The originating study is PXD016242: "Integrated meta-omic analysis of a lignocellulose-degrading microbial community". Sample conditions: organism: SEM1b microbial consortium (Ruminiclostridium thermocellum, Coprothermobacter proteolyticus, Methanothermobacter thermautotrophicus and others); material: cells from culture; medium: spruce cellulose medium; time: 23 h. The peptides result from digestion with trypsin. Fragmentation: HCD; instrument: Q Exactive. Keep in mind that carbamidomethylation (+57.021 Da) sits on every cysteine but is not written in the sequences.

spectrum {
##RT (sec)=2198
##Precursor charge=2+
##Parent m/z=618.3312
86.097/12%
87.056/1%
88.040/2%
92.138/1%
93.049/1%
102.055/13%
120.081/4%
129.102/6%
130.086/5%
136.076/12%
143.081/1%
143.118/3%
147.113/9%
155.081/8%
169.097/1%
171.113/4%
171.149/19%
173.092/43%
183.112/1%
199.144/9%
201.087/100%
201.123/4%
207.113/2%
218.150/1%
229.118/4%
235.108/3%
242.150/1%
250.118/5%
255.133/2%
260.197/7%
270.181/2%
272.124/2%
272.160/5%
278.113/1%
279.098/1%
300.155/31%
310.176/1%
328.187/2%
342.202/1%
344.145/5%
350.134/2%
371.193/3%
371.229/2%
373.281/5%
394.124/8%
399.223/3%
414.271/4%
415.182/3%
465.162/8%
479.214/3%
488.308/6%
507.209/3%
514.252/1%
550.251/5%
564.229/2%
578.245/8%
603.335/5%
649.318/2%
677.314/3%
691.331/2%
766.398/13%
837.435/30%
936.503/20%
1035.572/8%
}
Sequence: AEVVAYDDLIK - 99%
Modifications: none
Molecular formula: C56H90N12O19
Calculated monoisotopic mass: 1234.6445 Da
Backbone bonds with an ion: 9 of 10
Protein: Ribosome-binding ATPase YchF (ychF, A3DDT2)
Location: 320-330
Peak annotations: imm. L/I = 86.097; imm. D = 88.040; imm. E = 102.055; y1-H2O = 129.102; y1-NH3 = 130.086; imm. Y = 136.076; int(VA-CO) = 143.118; y1 = 147.113; int(VA) = 171.113; int(VV-CO) = 171.149; a2 = 173.092; int(VV) = 199.144; b2 = 201.087; int(EV-CO) = 201.123; int(AY-CO) = 207.113; int(EV) = 229.118; int(AY) = 235.108; y2 = 260.197; int(VVA) = 270.181; a3 = 272.160; int(YD) = 279.098; b3 = 300.155; int(EVV-H2O) = 310.176; int(EVV) = 328.187; int(DLI) = 342.202; int(DDL) = 344.145; int(AYD) = 350.134; a4 = 371.229; y3 = 373.281; int(YDD) = 394.124; b4 = 399.223; int(AYDD) = 465.162; y4 = 488.308; int(YDDL) = 507.209; y5 = 603.335; y6 = 766.398; y7 = 837.435; y8 = 936.503; y9 = 1035.572